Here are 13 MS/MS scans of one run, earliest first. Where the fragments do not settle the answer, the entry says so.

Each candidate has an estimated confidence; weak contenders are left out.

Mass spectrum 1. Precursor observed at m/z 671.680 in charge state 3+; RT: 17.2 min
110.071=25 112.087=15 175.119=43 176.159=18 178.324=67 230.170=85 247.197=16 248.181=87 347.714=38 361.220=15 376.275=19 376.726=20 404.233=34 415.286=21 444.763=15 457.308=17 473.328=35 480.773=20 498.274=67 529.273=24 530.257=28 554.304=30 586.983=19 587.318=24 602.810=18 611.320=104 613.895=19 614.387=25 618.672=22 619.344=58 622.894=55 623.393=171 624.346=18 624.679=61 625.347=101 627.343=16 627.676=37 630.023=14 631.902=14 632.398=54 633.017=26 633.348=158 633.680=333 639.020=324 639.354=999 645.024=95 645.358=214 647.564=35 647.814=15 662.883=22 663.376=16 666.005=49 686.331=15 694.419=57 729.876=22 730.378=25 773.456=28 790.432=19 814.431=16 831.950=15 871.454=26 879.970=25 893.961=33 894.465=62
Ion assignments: 639.020 p-H3PO4+++; 633.348 int(PRPGQP); 611.320 y11++; 230.170 cleaved tag; 498.274 y9++; 694.419 b5-H3PO4; 666.005 p-NH3+++; 175.119 y1; 347.714 b5-H3PO4++; 404.233 y7++; 554.304 y5; 730.378 y14-H3PO4++ isotope; 729.876 y14-H3PO4++; 790.432 y7-NH3; 602.810 y11-NH3++; 457.308 b2; 112.087 imm(R-NH3)
Sequences that fit:
  (+229.16)-ARPAS(+79.97)PESTPRPGQPR [0.65]
  other [0.35]

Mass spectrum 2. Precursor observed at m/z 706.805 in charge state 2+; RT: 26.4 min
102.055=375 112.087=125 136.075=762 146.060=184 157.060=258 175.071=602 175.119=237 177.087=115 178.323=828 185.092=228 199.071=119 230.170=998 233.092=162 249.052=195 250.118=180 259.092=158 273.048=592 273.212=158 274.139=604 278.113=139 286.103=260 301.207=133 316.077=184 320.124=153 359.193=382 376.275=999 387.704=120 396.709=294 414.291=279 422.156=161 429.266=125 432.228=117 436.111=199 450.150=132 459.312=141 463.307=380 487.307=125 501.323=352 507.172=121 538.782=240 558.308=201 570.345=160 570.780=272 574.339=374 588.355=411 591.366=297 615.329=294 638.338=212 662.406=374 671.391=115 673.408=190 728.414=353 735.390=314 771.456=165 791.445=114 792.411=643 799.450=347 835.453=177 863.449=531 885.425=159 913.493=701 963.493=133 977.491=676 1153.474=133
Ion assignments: 230.170 cleaved tag; 136.075 imm(Y); 913.493 b8-CH4SO; 977.491 b8; 792.411 b6; 175.071 y2-H3PO4; 273.048 y2; 863.449 b7; 588.355 b4; 728.414 b6-CH4SO; 501.323 b3; 799.450 b7-CH4SO; 735.390 b5; 414.291 b2; 436.111 y3; 835.453 a7; 570.345 b4-H2O; 273.212 a1; 301.207 b1; 671.391 b5-CH4SO
Sequences that fit:
  (+229.16)-ALSSM(+15.99)GANYS(+79.97)S [0.60]
  (+229.16)-ALSSM(+15.99)GANYSS(+79.97) [0.40]
Same sequence; the site is what is uncertain.

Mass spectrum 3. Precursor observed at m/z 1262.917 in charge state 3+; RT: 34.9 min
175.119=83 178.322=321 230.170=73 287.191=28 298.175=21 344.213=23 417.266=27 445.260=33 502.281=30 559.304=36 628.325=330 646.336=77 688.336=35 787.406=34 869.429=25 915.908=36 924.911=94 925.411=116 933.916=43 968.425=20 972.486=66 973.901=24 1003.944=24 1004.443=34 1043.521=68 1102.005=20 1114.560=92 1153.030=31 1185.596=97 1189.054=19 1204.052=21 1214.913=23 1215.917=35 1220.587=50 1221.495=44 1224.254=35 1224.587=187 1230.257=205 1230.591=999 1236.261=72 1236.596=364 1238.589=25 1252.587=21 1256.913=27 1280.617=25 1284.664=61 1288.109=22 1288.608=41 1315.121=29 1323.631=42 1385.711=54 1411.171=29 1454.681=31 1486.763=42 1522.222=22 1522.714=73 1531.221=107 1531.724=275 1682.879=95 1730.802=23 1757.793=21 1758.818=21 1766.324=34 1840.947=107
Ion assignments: 628.325 b6-H2O; 1230.257 p-H3PO4+++; 925.411 b19-H2O++ isotope; 1185.596 y11; 924.911 b19-H2O++; 1114.560 y10; 175.119 y1; 646.336 b6; 1522.714 y31-H3PO4++ isotope; 230.170 cleaved tag; 1043.521 y9; 972.486 y8; 1284.664 y12; 1385.711 y13; 933.916 b19++; 1323.631 b28-H3PO4++; 1288.608 b27-H3PO4++ isotope; 559.304 b5; 688.336 y5; 787.406 y6; 1004.443 b21-NH3++; 445.260 b3; 502.281 b4; 287.191 b1; 417.266 a3; 1256.913 p-H2O+++; 869.429 b9-H2O; 1003.944 b21-H2O++; 344.213 b2; 1288.109 b27-H3PO4++; 1522.222 y31-H3PO4++; 1252.587 b26-H3PO4++; 968.425 b20-H2O++; 1102.005 b23-H2O++
Sequences that fit:
  (+229.16)-GGTGGSPGSSSSSGSSREDSAPVT(+79.97)TVAAAGQVQQQQ(+0.98)R [0.30]
  (+229.16)-GGTGGSPGSSSSSGSSREDSAPVT(+79.97)TVAAAGQVQQQ(+0.98)QR [0.25]
  (+229.16)-GGTGGSPGSSSSSGSSREDSAPVT(+79.97)TVAAAGQVQQ(+0.98)QQR [0.25]
  other [0.20]

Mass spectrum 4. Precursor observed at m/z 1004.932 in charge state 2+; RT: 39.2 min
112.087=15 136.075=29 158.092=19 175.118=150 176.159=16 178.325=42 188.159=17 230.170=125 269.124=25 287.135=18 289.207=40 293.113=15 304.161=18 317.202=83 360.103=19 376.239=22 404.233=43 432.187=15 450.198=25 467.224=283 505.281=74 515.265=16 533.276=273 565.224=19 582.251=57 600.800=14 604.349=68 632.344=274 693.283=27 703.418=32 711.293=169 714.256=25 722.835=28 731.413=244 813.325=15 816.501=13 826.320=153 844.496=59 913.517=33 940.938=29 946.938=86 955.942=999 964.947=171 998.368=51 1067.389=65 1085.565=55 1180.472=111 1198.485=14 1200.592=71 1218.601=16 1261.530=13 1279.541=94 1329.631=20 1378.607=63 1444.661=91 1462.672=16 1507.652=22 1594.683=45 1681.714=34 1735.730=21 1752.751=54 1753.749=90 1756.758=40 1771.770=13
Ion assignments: 632.344 b4; 533.276 b3; 731.413 b5; 175.118 y1; 230.170 cleaved tag; 1444.661 b12-H3PO4; 317.202 b1; 505.281 a3; 1200.592 b10-H3PO4; 604.349 a4; 844.496 b6; 1085.565 b9-H3PO4; 404.233 b2; 289.207 a1; 913.517 b7-H3PO4; 703.418 a5; 136.075 imm(Y); 693.283 y5-NH3; 376.239 a2; 1329.631 b11-H3PO4; 360.103 int(DDE); 158.092 y1-NH3; 515.265 b3-H2O; 112.087 imm(R-NH3); 816.501 a6
Sequences that fit:
  (+229.16)-SSEVVLS(+79.97)GDDEDYQR selected as M+1 [0.70]
  (+229.16)-SSEVVLSGDDEDY(+79.97)Q(+0.98)R [0.25]

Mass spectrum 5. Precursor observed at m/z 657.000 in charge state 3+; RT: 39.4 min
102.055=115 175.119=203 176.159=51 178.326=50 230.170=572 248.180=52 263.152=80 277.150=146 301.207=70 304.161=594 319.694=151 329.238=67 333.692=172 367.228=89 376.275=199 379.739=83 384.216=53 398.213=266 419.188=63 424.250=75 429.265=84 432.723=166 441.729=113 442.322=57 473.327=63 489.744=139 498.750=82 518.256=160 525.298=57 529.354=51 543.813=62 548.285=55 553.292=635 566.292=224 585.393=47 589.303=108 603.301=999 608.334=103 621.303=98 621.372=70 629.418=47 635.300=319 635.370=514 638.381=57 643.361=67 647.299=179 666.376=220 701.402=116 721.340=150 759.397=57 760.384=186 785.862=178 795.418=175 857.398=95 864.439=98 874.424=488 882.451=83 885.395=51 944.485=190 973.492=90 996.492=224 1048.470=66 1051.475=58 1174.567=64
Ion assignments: 553.292 b3; 304.161 y2; 230.170 cleaved tag; 874.424 y7; 398.213 b5++; 996.492 b7; 666.376 b4; 175.119 y1; 760.384 y6; 647.299 y5; 795.418 b5; 333.692 b4++; 432.723 b6-H2O++; 518.256 y4; 277.150 b3++; 489.744 b7-H2O++; 102.055 imm(E); 441.729 b6++; 864.439 b6-H2O; 857.398 y7-NH3; 973.492 y8; 367.228 b1; 882.451 b6; 498.750 b7++; 424.250 b2; 1174.567 y10; 419.188 y3; 525.298 a3; 638.381 a4; 548.285 b8++
Sequences that fit:
  (+229.16)-HGEIESNVNLQ(+0.98)VDER [0.99]

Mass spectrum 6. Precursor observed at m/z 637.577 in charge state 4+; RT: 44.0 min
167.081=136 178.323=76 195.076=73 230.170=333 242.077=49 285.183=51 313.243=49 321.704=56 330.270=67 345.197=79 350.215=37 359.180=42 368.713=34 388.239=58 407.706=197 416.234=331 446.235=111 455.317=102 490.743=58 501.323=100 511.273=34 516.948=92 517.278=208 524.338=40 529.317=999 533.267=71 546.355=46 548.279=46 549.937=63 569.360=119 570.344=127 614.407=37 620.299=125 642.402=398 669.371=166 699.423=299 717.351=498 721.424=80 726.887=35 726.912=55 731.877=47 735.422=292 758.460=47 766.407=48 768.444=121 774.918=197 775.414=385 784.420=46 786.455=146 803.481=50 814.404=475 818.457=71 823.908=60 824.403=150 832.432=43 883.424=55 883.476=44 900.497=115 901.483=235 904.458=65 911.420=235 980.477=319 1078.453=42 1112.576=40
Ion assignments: 529.317 b3; 717.351 y7; 814.404 y8; 642.402 b4; 775.414 y13-H3PO4++ isotope; 230.170 cleaved tag; 416.234 b2; 980.477 y10-H3PO4; 699.423 b5; 407.706 y8++; 774.918 y13-H3PO4++; 669.371 y11-H3PO4++; 824.403 y13++ isotope; 786.455 b6; 620.299 y6; 768.444 b6-H2O; 569.360 int(PNK(+229.16)); 900.497 b7; 446.235 y4; 455.317 int(K(+229.16)P); 501.323 a3; 345.197 b1; 533.267 y5; 823.908 y13++; 490.743 y10-H3PO4++; 388.239 a2; 883.424 y9-H3PO4; 758.460 a6; 883.476 b7-NH3; 1078.453 y10; 359.180 y7++; 614.407 a4
Sequences that fit:
  (+229.16)-DALLGSNPNK(+229.16)PS(+79.97)PPSSPSSR selected as M+1 [0.99]

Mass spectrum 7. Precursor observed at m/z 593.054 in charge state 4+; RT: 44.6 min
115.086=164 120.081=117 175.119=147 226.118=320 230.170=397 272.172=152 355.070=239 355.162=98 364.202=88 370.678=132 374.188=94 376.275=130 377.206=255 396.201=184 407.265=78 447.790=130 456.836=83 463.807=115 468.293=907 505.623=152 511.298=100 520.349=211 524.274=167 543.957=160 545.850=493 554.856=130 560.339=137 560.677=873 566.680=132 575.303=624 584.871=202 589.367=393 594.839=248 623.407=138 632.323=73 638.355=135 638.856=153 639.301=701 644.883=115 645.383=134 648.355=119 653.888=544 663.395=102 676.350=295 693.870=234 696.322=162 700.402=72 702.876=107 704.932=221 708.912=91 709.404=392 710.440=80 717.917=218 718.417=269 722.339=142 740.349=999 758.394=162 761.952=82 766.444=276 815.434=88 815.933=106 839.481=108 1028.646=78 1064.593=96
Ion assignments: 740.349 b4; 468.293 y4; 639.301 b3; 575.303 b3-CH4SO; 653.888 y10-H3PO4++; 545.850 y8-H3PO4++; 230.170 cleaved tag; 589.367 y9-H3PO4++; 226.118 int(PQ); 676.350 b4-CH4SO; 766.444 y12-H3PO4++; 718.417 y11-H3PO4++ isotope; 377.206 b1; 594.839 y8++; 693.870 y10-H2O++; 717.917 y11-H3PO4++; 524.274 b2; 758.394 y11-NH3++; 543.957 y12+++; 638.856 y9++ isotope; 175.119 y1; 722.339 b4-H2O; 638.355 y9++; 447.790 y6-H3PO4++; 120.081 imm(F); 702.876 y10++; 815.933 y12++ isotope; 355.162 int(PQE); 815.434 y12++
Sequences that fit:
  (+229.16)-M(+15.99)FDTPQESPVK(+229.16)S(+79.97)PPVR [0.98]

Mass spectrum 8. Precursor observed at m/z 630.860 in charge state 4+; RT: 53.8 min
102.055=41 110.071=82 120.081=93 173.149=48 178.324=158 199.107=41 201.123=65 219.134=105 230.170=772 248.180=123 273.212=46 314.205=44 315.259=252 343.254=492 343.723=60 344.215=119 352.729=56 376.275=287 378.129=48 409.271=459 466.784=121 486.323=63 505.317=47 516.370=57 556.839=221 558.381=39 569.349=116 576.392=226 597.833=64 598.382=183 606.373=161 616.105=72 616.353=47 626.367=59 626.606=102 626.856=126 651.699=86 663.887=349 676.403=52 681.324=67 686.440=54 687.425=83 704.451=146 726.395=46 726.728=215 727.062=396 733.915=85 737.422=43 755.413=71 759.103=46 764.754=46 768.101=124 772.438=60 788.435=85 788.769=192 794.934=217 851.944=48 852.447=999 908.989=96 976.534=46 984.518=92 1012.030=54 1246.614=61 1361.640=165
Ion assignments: 852.447 b11++; 230.170 cleaved tag; 343.254 b1; 409.271 y4++; 727.062 y14+++ isotope; 663.887 b8++; 376.275 y1; 315.259 a1; 576.392 y2; 556.839 b6++; 794.934 b10++; 726.728 y14+++; 606.373 b7++; 704.451 y3; 626.856 p-NH3++++ isotope; 466.784 y5++; 344.215 y3-NH3++; 569.349 b3; 626.606 p-NH3++++; 908.989 b12++; 120.081 imm(F); 687.425 y3-NH3; 755.413 b5; 597.833 y7++; 626.367 b4; 352.729 y3++; 686.440 y3-H2O; 378.129 int(DFD); 976.534 y12++; 737.422 b9++; 102.055 imm(E); 558.381 y2-H2O
Sequences that fit:
  (+229.16)-IPEGEK(+229.16)VDFDDIQK(+72.02)K(+229.16) [0.75]
  other [0.25]

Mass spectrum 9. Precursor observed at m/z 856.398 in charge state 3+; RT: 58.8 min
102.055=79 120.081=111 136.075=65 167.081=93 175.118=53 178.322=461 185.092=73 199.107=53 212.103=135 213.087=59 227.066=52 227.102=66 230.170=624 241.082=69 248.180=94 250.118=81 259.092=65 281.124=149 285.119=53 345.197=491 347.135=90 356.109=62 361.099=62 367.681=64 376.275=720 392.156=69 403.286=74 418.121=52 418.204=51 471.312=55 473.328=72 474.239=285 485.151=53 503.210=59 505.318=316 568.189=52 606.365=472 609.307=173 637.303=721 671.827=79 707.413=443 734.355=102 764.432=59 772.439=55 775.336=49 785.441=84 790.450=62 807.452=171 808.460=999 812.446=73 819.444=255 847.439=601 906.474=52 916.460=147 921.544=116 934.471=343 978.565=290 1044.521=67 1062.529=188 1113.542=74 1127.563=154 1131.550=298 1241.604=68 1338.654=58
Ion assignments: 808.460 y5; 637.303 b3; 376.275 y1; 230.170 cleaved tag; 847.439 b5; 345.197 b1; 606.365 y3; 707.413 y4; 505.318 y2; 1131.550 b8-H3PO4; 978.565 y7; 474.239 b2; 819.444 a5; 609.307 a3; 1127.563 y8; 916.460 b6-H3PO4; 212.103 int(PN); 921.544 y6; 734.355 b4; 167.081 int(SP-H2O); 102.055 imm(E); 185.092 int(SP); 1241.604 y9; 1044.521 b7-H3PO4; 136.075 imm(Y); 790.450 y5-H2O; 361.099 int(PNC(+45.99)); 1338.654 y10; 418.121 int(PNC(+45.99)G)
Sequences that fit:
  (+229.16)-N(+0.98)EYPLS(+79.97)QSPNC(+45.99)GITTTEK(+229.16) [0.90]

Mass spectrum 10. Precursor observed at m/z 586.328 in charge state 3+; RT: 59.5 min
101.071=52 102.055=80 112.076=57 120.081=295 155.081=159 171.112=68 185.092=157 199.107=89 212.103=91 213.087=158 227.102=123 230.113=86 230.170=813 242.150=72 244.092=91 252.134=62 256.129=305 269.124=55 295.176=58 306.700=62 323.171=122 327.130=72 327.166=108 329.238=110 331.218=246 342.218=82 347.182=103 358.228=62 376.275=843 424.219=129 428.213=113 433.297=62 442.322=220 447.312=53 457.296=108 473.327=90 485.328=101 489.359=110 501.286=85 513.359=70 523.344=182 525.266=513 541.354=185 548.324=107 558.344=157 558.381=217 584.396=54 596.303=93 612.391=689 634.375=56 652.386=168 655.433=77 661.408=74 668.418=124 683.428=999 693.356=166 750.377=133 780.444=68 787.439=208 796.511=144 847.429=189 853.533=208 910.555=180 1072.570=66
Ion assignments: 683.428 b5; 230.170 cleaved tag; 612.391 b4; 525.266 y6; 256.129 y3; 331.218 b1; 853.533 b7; 847.429 y10; 541.354 b3; 523.344 b3-H2O; 910.555 b8; 693.356 y8; 155.081 int(GP); 185.092 y2; 796.511 b6; 750.377 y9; 323.171 int(PGPA); 428.213 y5; 327.166 y4; 596.303 y7; 212.103 int(GGP); 199.107 int(PT); 655.433 a5; 242.150 int(ALG); 513.359 a3; 171.112 int(LG); 252.134 int(PGP); 269.124 int(GGPG); 584.396 a4
Sequences that fit:
  (+229.16)-TPLAALGGPGPAPTAAS(-18.01)P [0.75]
  (+229.16)-TPLAALGGPGPAPT(-18.01)AASP [0.10]
  other [0.15]
Same sequence; the site is what is uncertain.

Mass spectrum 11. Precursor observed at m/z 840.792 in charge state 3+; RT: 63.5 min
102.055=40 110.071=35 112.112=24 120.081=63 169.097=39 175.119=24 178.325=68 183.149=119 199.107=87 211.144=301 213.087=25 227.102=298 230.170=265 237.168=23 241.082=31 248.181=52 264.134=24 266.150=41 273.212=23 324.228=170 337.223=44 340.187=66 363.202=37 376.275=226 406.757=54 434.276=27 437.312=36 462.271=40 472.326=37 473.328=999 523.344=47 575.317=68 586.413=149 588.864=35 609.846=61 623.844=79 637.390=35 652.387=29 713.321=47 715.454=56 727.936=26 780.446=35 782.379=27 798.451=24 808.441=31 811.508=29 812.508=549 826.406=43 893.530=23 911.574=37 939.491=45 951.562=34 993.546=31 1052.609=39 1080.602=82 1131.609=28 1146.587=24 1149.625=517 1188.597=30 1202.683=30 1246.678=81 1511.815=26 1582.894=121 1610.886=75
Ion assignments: 473.328 y2; 812.508 y5; 211.144 int(IP); 227.102 int(PE); 230.170 cleaved tag; 376.275 y1; 586.413 y3; 183.149 int(IP-CO); 199.107 int(PE-CO); 340.187 int(IPE); 715.454 y4; 406.757 y5++; 102.055 imm(E); 1052.609 b6-H2O; 1131.609 y8-H2O; 237.168 y2++
Sequences that fit:
  (+229.16)-EPK(+229.16)EAGALDS(+79.97)GIPELPK(+229.16) selected as M+2 [0.90]

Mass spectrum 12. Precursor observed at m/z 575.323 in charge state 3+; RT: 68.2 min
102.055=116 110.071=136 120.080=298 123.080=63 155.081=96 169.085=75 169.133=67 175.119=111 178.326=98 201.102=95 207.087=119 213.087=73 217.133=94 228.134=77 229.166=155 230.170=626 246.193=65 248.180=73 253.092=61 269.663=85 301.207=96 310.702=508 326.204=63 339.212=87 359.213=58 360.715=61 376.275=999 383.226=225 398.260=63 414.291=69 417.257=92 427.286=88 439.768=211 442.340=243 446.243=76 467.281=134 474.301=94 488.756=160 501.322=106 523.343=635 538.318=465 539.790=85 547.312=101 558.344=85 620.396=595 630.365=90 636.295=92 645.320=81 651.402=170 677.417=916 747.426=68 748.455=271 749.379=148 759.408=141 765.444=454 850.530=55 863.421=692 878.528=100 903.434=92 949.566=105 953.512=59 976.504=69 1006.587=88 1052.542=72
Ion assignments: 376.275 y1; 677.417 y4; 863.421 b6; 523.343 y2; 230.170 cleaved tag; 620.396 y3; 310.702 y3++; 538.318 b4-H3PO4; 765.444 b6-H3PO4; 120.080 imm(F); 748.455 y5; 651.402 b5-H3PO4; 749.379 b5; 467.281 b3-H3PO4; 949.566 b8-H3PO4; 878.528 b7-H3PO4; 155.081 int(GP); 636.295 b4; 1006.587 b9-H3PO4; 339.212 y4++; 228.134 int(LN); 976.504 b7; 398.260 b2
Sequences that fit:
  (+229.16)-PAS(+79.97)ALNLAGPFK(+229.16) [0.99]

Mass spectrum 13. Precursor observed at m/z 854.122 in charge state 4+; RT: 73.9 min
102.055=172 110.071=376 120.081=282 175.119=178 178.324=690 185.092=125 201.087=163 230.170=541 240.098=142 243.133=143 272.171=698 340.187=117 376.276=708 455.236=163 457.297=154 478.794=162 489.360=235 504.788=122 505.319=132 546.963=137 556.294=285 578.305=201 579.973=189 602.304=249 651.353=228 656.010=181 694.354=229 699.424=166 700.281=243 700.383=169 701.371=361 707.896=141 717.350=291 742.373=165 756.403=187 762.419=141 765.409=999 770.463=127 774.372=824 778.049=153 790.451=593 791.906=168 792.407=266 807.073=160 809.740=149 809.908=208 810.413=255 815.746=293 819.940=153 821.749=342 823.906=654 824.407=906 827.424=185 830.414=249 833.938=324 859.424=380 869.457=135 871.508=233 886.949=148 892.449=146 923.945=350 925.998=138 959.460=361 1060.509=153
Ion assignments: 824.407 b12++ isotope; 774.372 b11++; 272.171 y2; 823.906 b12++; 230.170 cleaved tag; 859.424 b13++; 110.071 imm(H); 959.460 b15++; 701.371 y6-H3PO4; 923.945 b14++; 717.350 b10++; 120.081 imm(F); 830.414 y7-H3PO4; 602.304 y5-H3PO4; 700.281 y5; 871.508 b6; 578.305 b8++; 175.119 y1; 102.055 imm(E); 699.424 b4; 455.236 y4-H3PO4; 457.297 b2; 1060.509 y9-H3PO4; 770.463 b5; 504.788 b7++
Sequences that fit:
  (+229.16)-NIIEATHM(+15.99)YDNVAEAC(+45.99)STTEEVFNS(+79.97)PR selected as M+1 [0.99]

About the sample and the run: The sample was prepared from Mus musculus. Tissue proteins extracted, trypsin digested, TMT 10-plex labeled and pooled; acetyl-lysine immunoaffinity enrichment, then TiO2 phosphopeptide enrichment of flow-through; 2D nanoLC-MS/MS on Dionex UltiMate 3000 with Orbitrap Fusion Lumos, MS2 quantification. Sample conditions: strain: C57BL/6J; material: quadriceps muscle; extract: TiO2 phosphopeptide enrichment (acetyl-lysine flow-through); sex: female; mixed groups: young, aged, aged + Corylin, pooled reference. Proteins were digested with trypsin. The spectra were recorded on Orbitrap Fusion Lumos.